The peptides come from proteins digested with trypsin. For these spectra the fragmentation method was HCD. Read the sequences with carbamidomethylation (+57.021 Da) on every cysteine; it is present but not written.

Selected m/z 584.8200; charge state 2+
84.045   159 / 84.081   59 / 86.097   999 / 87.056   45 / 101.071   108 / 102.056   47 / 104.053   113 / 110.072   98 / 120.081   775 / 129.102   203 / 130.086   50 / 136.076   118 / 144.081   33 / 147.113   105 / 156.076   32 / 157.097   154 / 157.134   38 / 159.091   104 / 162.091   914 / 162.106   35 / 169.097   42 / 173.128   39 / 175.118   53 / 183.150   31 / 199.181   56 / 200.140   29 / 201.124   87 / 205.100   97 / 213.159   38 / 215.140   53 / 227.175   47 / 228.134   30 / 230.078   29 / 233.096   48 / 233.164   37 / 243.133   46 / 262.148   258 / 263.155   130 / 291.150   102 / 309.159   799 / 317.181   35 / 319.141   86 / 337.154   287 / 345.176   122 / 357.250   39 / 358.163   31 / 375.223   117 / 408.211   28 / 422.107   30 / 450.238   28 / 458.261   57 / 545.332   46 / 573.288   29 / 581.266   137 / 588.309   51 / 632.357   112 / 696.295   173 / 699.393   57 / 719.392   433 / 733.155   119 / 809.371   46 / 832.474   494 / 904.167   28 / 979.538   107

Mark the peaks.
84.081 immonium K-NH3 | 86.097 immonium L/I | 120.081 immonium F | 129.102 y1-H2O | 130.086 y1-NH3 | 147.113 y1 | 162.091 a1 | 173.128 internal-LS-CO | 199.181 internal-LI-CO | 201.124 internal-LS | 227.175 internal-LI | 309.159 a2 | 319.141 b2-H2O | 337.154 b2 | 345.176 internal-LSSG | 375.223 y3 | 450.238 b3 | 545.332 y5 | 632.357 y6 | 719.392 y7 | 832.474 y8 | 979.538 y9

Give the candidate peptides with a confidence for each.
[+42.0106]-FFLSSGLIDK
Conf.: 99%
Could also be: nothing close

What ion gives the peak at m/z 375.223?
Peak m/z 375.223 -> y3: the last 3 residues (IDK), charge 1+.

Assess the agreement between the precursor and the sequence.
theoretical_mz=584.8161; error=+6.7 ppm.

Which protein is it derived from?
Transmembrane protein 43 (TMEM43, Q9BTV4), residues 190 to 199.